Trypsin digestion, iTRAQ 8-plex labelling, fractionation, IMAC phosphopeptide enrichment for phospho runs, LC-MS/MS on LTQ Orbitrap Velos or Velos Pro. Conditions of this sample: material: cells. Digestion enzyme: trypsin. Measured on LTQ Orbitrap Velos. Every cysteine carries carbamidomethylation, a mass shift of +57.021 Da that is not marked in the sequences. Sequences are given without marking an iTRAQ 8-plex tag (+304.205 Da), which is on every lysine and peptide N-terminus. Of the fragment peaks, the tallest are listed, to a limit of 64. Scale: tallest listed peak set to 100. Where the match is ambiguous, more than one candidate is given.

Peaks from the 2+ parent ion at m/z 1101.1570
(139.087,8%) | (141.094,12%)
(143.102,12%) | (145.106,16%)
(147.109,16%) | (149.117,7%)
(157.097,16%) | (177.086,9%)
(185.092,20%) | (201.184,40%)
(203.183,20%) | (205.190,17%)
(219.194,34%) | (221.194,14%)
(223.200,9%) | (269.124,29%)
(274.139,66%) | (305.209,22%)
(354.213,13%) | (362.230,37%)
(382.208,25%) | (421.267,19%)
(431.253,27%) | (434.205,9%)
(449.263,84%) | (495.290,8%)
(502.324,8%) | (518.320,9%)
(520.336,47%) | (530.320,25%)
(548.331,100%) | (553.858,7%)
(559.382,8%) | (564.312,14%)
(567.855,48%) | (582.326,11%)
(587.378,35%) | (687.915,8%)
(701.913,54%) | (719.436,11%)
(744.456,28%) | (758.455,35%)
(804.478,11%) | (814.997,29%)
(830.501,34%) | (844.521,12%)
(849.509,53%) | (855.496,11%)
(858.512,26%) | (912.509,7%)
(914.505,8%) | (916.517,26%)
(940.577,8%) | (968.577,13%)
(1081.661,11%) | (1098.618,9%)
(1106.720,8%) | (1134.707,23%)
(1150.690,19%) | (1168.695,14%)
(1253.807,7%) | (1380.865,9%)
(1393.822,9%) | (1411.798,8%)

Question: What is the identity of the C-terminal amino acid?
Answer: A, that is, alanine.

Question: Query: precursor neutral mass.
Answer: Subtract 1.00728 from the m/z and multiply the result by 2: 2200.299 Da.

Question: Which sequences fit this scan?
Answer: GSVPGKPGNLLSIVPSA 0.99

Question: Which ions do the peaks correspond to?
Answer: [(157.097, "int. PS-CO"), (177.086, "y2"), (185.092, "int. PS"), (269.124, "int. PGN"), (274.139, "y3"), (305.209, "whole tag"), (362.230, "b1"), (382.208, "int. PGNL"), (421.267, "a2"), (431.253, "b2-H2O"), (449.263, "b2"), (495.290, "int. PGNLL"), (520.336, "a3"), (530.320, "b3-H2O"), (548.331, "b3"), (587.378, "int. PGK"), (701.913, "b9²⁺"), (758.455, "b10²⁺"), (814.997, "b11²⁺"), (849.509, "b12-H2O²⁺"), (855.496, "int. PGKPGN"), (858.512, "b12²⁺"), (1134.707, "b6")]